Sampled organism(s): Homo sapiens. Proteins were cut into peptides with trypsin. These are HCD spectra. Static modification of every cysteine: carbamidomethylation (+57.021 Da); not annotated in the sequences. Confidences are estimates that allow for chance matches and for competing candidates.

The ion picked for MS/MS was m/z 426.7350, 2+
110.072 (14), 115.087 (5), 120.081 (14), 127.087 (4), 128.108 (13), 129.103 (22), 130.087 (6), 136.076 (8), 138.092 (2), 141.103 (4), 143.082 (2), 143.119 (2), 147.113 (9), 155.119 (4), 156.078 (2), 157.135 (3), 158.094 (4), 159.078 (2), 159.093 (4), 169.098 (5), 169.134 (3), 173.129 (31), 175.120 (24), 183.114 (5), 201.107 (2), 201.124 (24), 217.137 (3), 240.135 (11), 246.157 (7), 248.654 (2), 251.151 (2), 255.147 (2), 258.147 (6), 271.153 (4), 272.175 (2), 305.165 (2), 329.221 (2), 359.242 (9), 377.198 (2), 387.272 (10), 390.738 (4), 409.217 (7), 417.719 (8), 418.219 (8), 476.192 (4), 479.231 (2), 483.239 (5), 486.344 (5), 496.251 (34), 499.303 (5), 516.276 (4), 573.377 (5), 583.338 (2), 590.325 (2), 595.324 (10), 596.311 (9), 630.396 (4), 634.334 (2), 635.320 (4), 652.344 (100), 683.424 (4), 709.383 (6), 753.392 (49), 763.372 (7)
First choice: VTGVSSFR
Certainty: secure
Mass error: +6.2 ppm | Explained intensity: 60% | Observed mass: 851.455 Da
Fragment matches:
120.08 F immonium
158.09 y1-NH3
159.08 internal-TG
173.13 a2
175.12 y1
183.11 b2-H2O
201.12 b2
240.14 b3-H2O
258.15 b3
305.17 y2-NH3
377.20 y7 2+
409.22 y3
418.22 parent-NH3 2+
479.23 y4-NH3
496.25 y4
595.32 y5
634.33 y6-H2O
635.32 y6-NH3
652.34 y6
753.39 y7